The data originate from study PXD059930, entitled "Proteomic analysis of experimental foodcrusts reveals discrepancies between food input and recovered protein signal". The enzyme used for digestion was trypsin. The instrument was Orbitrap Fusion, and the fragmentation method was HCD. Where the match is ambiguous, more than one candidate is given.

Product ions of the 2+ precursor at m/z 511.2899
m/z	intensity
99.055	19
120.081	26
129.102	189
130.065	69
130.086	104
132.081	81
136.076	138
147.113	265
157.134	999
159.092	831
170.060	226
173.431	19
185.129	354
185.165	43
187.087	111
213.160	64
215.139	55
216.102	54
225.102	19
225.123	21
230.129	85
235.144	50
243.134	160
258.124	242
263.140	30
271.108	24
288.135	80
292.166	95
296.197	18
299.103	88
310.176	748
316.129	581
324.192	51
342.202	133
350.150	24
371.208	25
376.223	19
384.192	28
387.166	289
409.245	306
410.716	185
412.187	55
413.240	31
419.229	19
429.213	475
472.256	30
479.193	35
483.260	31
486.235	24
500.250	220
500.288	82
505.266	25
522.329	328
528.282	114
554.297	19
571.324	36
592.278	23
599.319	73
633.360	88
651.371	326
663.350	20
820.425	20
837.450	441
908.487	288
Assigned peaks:
y1 +K 147.113
y2 +Y 310.176
y3 +V 409.245
y4 +L 522.329
y5 +E 651.371
y6 +W 837.450
y6^2 419.229
y7 +A 908.487
b2 +LA 185.129
b3 +W 371.208
b4 +E 500.250
y1-H2O 129.102
y1-NH3 130.086
y2-H2O 292.166
y5-H2O 633.360
y6-NH3 820.425
y6-NH3^2 410.716
a2 157.134
a4 472.256
internal LV-CO 185.165
internal LV 213.160
internal EL-CO 215.139
internal EL-H2O 225.123
internal AW-CO 230.129
internal VY-CO 235.144
internal EL 243.134
internal AW 258.124
internal VY 263.140
internal WE-CO 288.135
internal WE 316.129
internal ELV-H2O 324.192
internal ELV 342.202
internal LVY 376.223
internal AWE 387.166
internal WEL 429.213
internal ELVY 505.266
internal WELV 528.282
imm(Y) 136.076
imm(W) 159.092
Call: LAWELVYK (99%)
Calculated mass: 1020.5644 Da | Mass error: +0.8 ppm | Bonds covered: 7 of 7 | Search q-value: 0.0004 | Source protein: glutathione transferase (BVRB_8g201810, A0A0J8E0F9)